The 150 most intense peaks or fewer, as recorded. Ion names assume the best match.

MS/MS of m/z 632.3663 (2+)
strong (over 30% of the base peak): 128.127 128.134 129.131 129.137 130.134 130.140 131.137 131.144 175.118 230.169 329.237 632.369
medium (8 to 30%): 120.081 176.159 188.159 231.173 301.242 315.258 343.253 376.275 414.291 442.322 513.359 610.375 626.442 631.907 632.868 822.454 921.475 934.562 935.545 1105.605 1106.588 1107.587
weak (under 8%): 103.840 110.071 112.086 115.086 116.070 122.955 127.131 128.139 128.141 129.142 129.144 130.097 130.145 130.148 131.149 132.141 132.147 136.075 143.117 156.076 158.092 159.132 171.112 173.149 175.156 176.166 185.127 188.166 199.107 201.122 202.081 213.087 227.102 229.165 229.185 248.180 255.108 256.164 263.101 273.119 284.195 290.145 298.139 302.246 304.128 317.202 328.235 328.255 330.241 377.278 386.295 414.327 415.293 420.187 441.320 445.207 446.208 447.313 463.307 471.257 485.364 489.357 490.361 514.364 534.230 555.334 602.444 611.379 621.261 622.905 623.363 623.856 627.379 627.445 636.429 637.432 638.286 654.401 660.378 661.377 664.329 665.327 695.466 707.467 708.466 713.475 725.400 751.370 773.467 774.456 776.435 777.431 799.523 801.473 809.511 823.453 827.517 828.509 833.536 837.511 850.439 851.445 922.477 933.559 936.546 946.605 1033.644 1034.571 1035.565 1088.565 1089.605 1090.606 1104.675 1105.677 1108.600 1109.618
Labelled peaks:
- 175.118: y1
- 290.145: y2
- 638.286: y5
- 751.370: y6
- 850.439: y7
- 921.475: y8
- 343.253: b1
- 414.291: b2
- 513.359: b3
- 626.442: b4
- 713.475: b5
- 827.517: b6
- 1089.605: b8
- 158.092: y1-NH3
- 273.119: y2-NH3
- 420.187: y3-NH3
- 534.230: y4-NH3
- 621.261: y5-NH3
- 695.466: b5-H2O
- 809.511: b6-H2O
- 315.258: a1
- 386.295: a2
- 485.364: a3
- 799.523: a6
- 623.363: precursor-H2O 2+
- 623.856: precursor-NH3 2+
- 632.369: precursor 2+
- 284.195: int. AVI
- 112.086: R-NH3 immonium
- 120.081: F immonium
- 230.169: cleaved tag
- 127.131: reporter ion
- 128.127: reporter ion
- 128.134: reporter ion
- 128.139: reporter ion
- 128.141: reporter ion
- 129.131: reporter ion
- 129.137: reporter ion
- 129.142: reporter ion
- 129.144: reporter ion
- 130.134: reporter ion
- 130.140: reporter ion
- 130.145: reporter ion
- 130.148: reporter ion
- 131.137: reporter ion
- 131.144: reporter ion
- 131.149: reporter ion
- 132.141: reporter ion 13C
- 132.147: reporter ion 13C
- 231.173: cleaved tag 13C
- 415.293: b2 13C
- 514.364: b3 13C
- 627.445: b4 13C
- 632.868: precursor 2+ 13C
- 851.445: y7 13C
- 922.477: y8 13C
- 1090.606: b8 13C
Proposed peptide: [TMT6plex]-LAVISNFDR
Probability correct: 0.99
Modifications: a TMT 6/10/11-plex tag on the N-terminus
Molecular formula: C54[13C]4H95N14[15N]O16
Calculated monoisotopic mass: 1262.7186 Da
Bonds covered: 8 of 8
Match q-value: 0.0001
Protein: Haloacid dehalogenase-like hydrolase domain-containing protein 3 (HDHD3, Q9BSH5)
Organism: Homo sapiens
Precursor neutral mass: 1262.718 Da
Order not fixed by the main ion series: none

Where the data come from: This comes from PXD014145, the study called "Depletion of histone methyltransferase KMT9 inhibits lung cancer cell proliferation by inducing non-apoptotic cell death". Organism of origin: Homo sapiens. Protein cleavage by trypsin. Spectra from Q Exactive, fragmentation method HCD.